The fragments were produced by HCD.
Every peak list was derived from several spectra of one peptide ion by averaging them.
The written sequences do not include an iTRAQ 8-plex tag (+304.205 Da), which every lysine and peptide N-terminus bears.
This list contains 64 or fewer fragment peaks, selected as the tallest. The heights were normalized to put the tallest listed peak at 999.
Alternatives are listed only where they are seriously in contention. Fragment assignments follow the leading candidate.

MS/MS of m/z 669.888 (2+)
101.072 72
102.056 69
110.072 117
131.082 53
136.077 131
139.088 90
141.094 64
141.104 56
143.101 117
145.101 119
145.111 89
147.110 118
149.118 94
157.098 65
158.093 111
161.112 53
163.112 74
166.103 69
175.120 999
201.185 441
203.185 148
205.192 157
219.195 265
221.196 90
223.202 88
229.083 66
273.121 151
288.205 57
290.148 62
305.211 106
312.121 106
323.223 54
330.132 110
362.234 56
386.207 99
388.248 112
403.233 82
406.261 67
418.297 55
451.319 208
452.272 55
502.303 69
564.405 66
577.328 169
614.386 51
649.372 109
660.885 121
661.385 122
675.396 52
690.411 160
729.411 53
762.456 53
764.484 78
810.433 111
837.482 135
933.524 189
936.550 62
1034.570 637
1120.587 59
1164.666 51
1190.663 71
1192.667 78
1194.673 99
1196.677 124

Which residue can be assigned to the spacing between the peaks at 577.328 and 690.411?
The observed gap, 113.083, agrees with the residue mass of leucine or isoleucine (L/I), 113.084.

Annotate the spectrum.
175.120	y1 +R
290.148	y2 +D
403.233	y3 +L
502.303	y4 +V
649.372	y5 +F
762.456	y6 +I
933.524	y8 +GN
406.261	b1 +T
577.328	b3 +GN
690.411	b4 +I
837.482	b5 +F
936.550	b6 +V
1164.666	b8 +LD
158.093	y1-NH3
273.121	y2-NH3
386.207	y3-NH3
660.885	parent-H2O^2+
661.385	parent-NH3^2+
305.211	whole tag

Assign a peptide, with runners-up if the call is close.
TGNIFVLDR
Confidence in the match: confident